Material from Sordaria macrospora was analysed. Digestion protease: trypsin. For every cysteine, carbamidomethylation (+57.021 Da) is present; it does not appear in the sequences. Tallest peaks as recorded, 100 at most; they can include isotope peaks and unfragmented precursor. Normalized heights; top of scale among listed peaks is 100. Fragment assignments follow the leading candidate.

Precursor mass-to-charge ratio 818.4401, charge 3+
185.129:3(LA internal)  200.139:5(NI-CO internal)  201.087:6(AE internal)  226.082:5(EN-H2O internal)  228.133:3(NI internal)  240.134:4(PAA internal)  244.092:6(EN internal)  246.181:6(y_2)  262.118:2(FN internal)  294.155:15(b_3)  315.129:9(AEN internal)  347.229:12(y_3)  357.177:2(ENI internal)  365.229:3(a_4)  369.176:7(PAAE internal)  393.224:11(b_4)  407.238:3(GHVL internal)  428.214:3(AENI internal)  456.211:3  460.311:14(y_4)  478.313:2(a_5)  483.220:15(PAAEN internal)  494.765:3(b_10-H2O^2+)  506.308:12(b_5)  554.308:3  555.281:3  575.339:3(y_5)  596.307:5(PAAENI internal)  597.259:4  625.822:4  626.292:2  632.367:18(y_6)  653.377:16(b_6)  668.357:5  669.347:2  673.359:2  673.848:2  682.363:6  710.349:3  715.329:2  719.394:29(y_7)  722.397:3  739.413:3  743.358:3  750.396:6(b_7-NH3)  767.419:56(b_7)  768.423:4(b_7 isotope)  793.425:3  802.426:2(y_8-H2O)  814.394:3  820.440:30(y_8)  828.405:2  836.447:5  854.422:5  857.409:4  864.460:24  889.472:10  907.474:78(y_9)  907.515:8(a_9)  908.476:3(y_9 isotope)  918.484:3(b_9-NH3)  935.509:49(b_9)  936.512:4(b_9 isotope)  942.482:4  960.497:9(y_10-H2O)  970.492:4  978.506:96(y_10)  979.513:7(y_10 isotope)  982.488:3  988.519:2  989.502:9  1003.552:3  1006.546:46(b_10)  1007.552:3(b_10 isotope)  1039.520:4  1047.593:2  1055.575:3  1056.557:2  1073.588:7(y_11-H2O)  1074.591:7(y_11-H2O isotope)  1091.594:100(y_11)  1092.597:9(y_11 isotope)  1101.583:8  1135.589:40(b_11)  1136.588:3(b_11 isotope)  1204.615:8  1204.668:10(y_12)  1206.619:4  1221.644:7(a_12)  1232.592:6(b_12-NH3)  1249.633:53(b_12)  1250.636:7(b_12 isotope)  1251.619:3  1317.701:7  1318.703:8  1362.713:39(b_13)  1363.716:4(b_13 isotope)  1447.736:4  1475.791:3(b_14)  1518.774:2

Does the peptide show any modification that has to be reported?
No, none.

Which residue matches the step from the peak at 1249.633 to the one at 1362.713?
Here the gap is 113.080, a match for leucine or isoleucine (L/I) with its residue mass of 113.084.

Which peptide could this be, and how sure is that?
  VGHVLFNPAAENILASTSGDLTVK - secure, 99%

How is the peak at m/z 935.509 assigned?
That's b_9 at m/z 935.509, in other words the first 9 residues (VGHVLFNPA), charge 1+.

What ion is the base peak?
Peak m/z 1091.594 -> y_11: the last 11 residues (LASTSGDLTVK), charge 1+.

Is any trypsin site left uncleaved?
None were missed.